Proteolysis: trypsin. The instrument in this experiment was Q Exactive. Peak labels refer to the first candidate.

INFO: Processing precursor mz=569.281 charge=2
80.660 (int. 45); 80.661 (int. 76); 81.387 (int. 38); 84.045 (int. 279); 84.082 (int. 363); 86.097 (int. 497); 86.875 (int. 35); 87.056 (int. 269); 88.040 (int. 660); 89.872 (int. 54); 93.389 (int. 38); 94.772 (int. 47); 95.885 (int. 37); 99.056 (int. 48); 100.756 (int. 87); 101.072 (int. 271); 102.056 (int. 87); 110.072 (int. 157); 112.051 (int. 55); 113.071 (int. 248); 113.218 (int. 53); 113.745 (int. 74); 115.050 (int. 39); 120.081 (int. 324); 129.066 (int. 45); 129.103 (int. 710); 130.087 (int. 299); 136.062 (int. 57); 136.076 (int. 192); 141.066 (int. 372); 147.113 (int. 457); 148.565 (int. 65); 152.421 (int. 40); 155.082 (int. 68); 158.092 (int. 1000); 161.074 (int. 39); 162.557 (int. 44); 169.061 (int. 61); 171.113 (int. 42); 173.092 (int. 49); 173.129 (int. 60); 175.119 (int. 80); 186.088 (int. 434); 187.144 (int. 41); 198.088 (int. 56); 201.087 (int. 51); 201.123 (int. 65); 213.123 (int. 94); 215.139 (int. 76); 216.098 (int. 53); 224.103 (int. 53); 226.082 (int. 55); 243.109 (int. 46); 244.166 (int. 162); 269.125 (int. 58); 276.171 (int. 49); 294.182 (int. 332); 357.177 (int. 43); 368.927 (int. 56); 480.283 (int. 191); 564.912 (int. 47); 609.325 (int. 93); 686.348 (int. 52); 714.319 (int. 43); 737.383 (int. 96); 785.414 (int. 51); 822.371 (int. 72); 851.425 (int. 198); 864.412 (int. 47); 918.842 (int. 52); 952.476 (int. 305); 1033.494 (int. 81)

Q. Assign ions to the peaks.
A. y1 +K 147.11, y2 +F 294.18, y4 +SV 480.28, y5 +E 609.33, y6 +Q 737.38, y7 +N 851.43, y8 +T 952.48, b2 +NA 186.09, y1-H2O 129.10, y1-NH3 130.09, y2-H2O 276.17, b2-NH3 169.06, b3-H2O 269.13, a1 87.06, a2 158.09, imm E-H2O 84.05, imm K-NH3 84.08, imm Q 101.07, imm E 102.06, imm F 120.08

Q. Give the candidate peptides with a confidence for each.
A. NATNQESVFK (prob. 0.99)

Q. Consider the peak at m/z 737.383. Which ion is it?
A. What appears at m/z 737.383 is y6, namely the last 6 residues (QESVFK), charge 1+.

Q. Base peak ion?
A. The signal at m/z 158.092 is annotated a2: the first 2 residues (NA), charge 1+, minus CO.